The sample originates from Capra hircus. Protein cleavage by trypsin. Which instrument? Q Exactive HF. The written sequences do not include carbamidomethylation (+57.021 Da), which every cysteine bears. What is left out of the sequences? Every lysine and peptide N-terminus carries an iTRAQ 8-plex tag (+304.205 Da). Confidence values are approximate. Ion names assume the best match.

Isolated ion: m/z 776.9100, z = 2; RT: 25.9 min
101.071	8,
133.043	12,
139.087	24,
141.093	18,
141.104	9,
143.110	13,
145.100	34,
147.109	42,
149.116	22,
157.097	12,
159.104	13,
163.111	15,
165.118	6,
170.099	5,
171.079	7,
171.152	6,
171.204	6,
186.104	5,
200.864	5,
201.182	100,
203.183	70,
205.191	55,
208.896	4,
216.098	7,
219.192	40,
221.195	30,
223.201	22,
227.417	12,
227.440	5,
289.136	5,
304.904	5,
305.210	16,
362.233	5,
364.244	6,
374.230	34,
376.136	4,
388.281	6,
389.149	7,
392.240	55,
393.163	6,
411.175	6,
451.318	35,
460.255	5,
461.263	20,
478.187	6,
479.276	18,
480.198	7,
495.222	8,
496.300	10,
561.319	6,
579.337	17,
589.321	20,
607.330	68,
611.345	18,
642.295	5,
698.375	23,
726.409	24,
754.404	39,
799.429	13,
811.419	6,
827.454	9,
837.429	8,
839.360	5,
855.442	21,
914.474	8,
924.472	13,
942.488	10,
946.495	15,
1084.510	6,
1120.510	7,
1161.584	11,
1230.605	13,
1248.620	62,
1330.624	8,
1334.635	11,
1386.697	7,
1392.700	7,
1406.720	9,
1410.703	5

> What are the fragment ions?
101.071 Q immonium | 133.043 C(cam) immonium | 305.210 cleaved tag | 364.244 a(1) | 392.240 b(1) | 451.318 y(1) | 461.263 b(2)-H2O | 479.276 b(2) | 579.337 a(3) | 589.321 b(3)-H2O | 607.330 b(3) | 611.345 y(2) | 698.375 y(3) | 726.409 a(4) | 754.404 b(4) | 799.429 y(4) | 827.454 a(5) | 837.429 b(5)-H2O | 855.442 b(5) | 924.472 b(6)-H2O | 942.488 b(6) | 946.495 y(5) | 1084.510 b(7)-H2O | 1161.584 y(7)

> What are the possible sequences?
SSQFTSCK (0.99)